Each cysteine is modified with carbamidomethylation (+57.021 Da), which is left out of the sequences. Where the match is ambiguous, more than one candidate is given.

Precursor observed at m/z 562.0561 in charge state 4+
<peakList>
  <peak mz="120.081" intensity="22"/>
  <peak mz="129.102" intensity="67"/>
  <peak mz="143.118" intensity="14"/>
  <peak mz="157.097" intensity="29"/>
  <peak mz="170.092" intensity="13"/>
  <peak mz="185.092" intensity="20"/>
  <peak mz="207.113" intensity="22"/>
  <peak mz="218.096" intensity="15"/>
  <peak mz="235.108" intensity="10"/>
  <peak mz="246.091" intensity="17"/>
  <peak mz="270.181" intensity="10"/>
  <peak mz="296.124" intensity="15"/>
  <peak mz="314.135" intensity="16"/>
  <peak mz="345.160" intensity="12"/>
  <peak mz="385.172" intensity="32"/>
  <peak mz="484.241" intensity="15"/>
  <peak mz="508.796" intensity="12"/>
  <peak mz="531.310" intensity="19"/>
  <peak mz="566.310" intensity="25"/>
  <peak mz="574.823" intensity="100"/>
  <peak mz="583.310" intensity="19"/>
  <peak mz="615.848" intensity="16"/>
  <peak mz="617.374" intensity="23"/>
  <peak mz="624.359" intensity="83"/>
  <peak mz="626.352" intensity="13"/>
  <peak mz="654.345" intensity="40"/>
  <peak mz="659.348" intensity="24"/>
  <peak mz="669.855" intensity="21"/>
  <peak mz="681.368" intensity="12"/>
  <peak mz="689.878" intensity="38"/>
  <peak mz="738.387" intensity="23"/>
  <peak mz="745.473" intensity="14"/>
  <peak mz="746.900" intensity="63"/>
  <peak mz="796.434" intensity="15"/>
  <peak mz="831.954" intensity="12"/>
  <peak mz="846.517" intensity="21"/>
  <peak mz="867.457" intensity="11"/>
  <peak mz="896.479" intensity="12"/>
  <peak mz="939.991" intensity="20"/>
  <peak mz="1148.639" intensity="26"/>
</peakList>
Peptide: VGLPSEAVNMVSSQTKTVRKN
Assignment confidence: 0.99
Chemical formula: C94H165N29O32S
Calculated mass: 2244.1896 Da
Mass error: +2.5 ppm
Intensity explained: 88%
Backbone bonds with an ion: 14 of 20
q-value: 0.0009
Peaks accounted for:
a2 129.102
b2 157.097
internal-PS 185.092
internal-NM-CO 218.096
internal-NM 246.091
b3 270.181
internal-PSE-H2O 296.124
internal-PSE 314.135
internal-VNM 345.160
internal-PSEA 385.172
internal-PSEAV 484.241
y9 2+ 531.310
y10-NH3 2+ 566.310
y10 2+ 574.823
b6 583.310
y11-NH3 2+ 615.848
y5 617.374
y11 2+ 624.359
a7 626.352
b7 654.345
y18 3+ 659.348
y12-NH3 2+ 681.368
y12 2+ 689.878
y13-NH3 2+ 738.387
y6 745.473
y13 2+ 746.900
y14 2+ 796.434
y15 2+ 831.954
y7 846.517
b9 867.457
y16 2+ 896.479
y17 2+ 939.991
y10 1148.639

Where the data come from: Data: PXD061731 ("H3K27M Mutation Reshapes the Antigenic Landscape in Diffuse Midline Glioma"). Organism(s): Homo sapiens. Sample conditions: strain: BT245; material: cells; genotype: H3K27M knockout (mutant H3F3A allele disrupted); health: diffuse midline glioma, H3K27-altered; treatment: untreated; medium: tumour stem medium; extract: HLA class I immunoprecipitation (W6/32). The peptides under study were measured in the absence of a protease digestion step. MS2 spectra: HCD, acquired on Orbitrap Exploris 480.